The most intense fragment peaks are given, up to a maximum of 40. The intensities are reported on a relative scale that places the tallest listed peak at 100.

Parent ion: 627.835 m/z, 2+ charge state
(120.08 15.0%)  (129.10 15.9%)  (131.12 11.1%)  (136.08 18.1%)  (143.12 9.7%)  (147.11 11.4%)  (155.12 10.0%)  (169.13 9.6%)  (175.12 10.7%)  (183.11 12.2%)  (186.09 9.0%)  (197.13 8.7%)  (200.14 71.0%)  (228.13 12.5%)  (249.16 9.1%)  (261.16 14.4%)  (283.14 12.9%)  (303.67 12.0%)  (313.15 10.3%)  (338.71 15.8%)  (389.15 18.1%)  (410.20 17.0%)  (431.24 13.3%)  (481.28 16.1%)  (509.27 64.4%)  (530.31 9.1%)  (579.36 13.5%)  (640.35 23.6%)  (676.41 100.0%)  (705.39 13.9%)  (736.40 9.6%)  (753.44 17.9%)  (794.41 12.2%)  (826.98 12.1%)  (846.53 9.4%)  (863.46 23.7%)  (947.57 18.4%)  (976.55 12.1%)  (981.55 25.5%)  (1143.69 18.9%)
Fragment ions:
- y1, 175.12
- y5, 640.35
- y6, 753.44
- y8, 981.55
- b3, 389.15
ID: LC[Carbamidomethyl]DLLSHLQR
Probability correct: 90%
Modified residues: carbamidomethylation on C2
Share of listed intensity explained: 13%
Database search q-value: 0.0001
Species: Homo sapiens
Neutral mass: 1253.655 Da
Likely also present: NLPPSGAVPVTGIPPHVVK (3+, m/z 627.03): y1 147.11, b2 228.13, b5 509.27, y5 579.36, y6 676.41, b8 736.40, y9 947.57, y11 1143.69

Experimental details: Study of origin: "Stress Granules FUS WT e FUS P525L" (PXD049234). Origin (species): Homo sapiens. Experimental condition: material: stress granule immunoprecipitate; genotype: FUS wild type; treatment: anti-GFP pull-down (GFP-G3BP1); stress: sodium arsenite 0.5 mM. Proteins were cut into peptides with trypsin. For these measurements the instrument was Orbitrap Exploris 480 and fragmentation was done by HCD.